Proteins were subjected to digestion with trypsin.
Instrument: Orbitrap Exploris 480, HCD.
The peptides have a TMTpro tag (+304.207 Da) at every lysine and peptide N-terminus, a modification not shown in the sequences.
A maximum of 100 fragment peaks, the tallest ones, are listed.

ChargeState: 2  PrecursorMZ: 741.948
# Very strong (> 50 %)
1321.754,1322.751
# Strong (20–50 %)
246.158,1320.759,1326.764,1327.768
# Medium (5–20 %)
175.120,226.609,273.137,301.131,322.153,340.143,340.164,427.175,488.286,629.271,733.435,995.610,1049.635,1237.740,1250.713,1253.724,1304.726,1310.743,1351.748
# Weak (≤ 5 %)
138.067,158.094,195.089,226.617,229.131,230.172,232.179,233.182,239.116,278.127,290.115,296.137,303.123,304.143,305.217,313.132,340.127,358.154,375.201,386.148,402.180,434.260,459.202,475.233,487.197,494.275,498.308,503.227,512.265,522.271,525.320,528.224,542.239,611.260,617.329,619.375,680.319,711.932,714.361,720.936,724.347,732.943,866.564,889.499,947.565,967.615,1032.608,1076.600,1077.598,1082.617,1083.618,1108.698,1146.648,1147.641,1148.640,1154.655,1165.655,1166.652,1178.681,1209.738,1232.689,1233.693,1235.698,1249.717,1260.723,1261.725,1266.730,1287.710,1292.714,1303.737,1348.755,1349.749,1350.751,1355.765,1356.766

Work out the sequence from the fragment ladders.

Neutral precursor mass: 1481.881 Da, from m/z 741.948 at charge 2+.

Series: y; read from: C-terminus; start: water plus a proton (19.018):
y1 175.120: +156.102 = R
y2 246.158: +71.038 = A
y3 375.201: +129.043 = E
y4 488.286: +113.085 = L/I
y5 617.329: +129.043 = E
y6 1049.635: +432.306 = K(+304.21)
Mass difference, last y ion to MH+: 433.25 = E with the terminal +304.21

Reading the b ions from the N-terminus, with a proton (1.007) as the start:
b1 434.260: +433.253 = E with the terminal +304.21
b2 866.564: +432.304 = K(+304.21)
b3 995.610: +129.046 = E
b4 1108.698: +113.088 = L/I
b5 1237.740: +129.042 = E
What remains between the final b ion and the whole peptide (MH+, less water)? 227.14 = a gap (could be A + R, or L/I + N, or Q + V, in either order)

Peptide: EKELEAR | calculated mass: 1481.870 Da. Note that the steps do not separate L from I.

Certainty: almost certain
Marked peaks:
ion	m/z
y1-17	158.094
y1	175.120
y2-17	229.131
y2	246.158
intact tag	305.217
y3	375.201
b1	434.260
y4	488.286
y6(2+)	525.320
y5	617.329
b5(2+)	619.375
p-18(2+)	732.943
p-17(2+)	733.435
b2	866.564
a3	967.615
b3	995.610
y6-17	1032.608
y6	1049.635
b4	1108.698
a5	1209.738
b5	1237.740